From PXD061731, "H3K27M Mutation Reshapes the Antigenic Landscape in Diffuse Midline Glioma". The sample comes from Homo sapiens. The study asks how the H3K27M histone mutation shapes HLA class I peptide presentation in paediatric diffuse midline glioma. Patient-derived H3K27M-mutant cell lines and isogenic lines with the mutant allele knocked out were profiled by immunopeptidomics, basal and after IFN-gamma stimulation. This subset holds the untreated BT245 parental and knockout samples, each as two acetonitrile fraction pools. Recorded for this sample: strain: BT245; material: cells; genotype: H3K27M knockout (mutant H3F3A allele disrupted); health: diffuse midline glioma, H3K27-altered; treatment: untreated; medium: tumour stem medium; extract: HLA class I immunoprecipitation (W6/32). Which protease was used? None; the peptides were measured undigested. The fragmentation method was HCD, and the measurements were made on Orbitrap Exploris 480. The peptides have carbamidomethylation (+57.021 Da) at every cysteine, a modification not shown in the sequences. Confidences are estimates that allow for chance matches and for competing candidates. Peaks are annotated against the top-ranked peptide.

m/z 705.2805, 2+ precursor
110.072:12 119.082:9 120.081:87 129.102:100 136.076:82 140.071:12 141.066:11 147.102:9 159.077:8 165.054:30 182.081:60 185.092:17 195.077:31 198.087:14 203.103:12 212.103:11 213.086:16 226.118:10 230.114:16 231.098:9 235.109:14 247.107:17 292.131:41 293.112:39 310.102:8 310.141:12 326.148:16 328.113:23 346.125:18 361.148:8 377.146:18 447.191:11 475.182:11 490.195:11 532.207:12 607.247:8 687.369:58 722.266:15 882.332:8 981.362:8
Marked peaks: {"182.081": "y1", "310.141": "y2", "231.098": "b2", "346.125": "b3", "722.266": "b7", "292.131": "y2-H2O", "293.112": "y2-NH3", "213.086": "b2-H2O", "328.113": "b3-H2O", "475.182": "b4-H2O", "532.207": "b5-H2O", "981.362": "b10-H2O", "203.103": "a2", "141.066": "int. GT-H2O", "159.077": "int. GT", "212.103": "int. TQ-H2O", "230.114": "int. TQ", "377.146": "int. DFGG", "120.081": "Imm-F", "136.076": "Imm-Y"}
Possible sequences:
1. ETDFGGDYGGTQY | 0.99
Chemical formula: C61H80N14O25
Calculated monoisotopic mass: 1408.5419 Da
Intensity explained: 56%
Bond coverage: 5 of 12
Protein match: Mediator of RNA polymerase II transcription subunit 25 (MED25, Q71SY5)
Organism: Homo sapiens
Precursor neutral mass: 1408.546 Da
Residues whose order the peaks leave open: E1-T2, F4-D7, Y8-T11